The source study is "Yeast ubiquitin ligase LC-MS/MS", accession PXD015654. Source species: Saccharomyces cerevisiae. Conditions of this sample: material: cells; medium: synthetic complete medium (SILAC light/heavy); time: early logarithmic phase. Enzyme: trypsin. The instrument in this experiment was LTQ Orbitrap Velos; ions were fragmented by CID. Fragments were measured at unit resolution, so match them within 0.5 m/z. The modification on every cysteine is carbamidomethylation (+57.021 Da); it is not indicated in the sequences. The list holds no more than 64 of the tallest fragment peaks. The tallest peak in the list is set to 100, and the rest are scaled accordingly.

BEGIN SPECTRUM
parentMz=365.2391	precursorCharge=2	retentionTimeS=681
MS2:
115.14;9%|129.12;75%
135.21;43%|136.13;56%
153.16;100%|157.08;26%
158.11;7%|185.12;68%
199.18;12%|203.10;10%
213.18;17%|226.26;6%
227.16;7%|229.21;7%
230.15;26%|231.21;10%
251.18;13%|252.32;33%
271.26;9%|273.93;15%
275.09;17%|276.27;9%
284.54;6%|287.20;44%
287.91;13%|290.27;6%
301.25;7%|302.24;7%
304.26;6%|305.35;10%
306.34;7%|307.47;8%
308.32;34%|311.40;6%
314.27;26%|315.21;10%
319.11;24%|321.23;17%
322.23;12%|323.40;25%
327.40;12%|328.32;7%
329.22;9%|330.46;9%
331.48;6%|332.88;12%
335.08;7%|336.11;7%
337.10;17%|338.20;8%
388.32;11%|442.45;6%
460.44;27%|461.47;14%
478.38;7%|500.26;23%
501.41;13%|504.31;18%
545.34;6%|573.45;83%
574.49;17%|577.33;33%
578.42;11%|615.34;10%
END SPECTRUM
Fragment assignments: {"129.12": "a2", "135.21": "y1-H2O", "153.16": "y1", "157.08": "b2", "252.32": "y2", "287.20": "y5²⁺", "305.35": "y3-H2O", "323.40": "y3", "460.44": "y4", "478.38": "b5", "573.45": "y5", "574.49": "y5 M+1", "577.33": "b6", "578.42": "b6 M+1"}
Rank 1: GVLHAVK(+6) - 0.99
Mods: a heavy SILAC label on K7; Chemical formula: C27[13C]6H58N10O8; Theoretical neutral mass: 728.4640 Da; Precursor error: -0.5 ppm; Matched intensity: 44%; Cleavages seen: 5 of 6; Protein: Enolase 1 (ENO1, P00924); Position in protein: 61-67; Order not fixed by the main ion series: G1-V2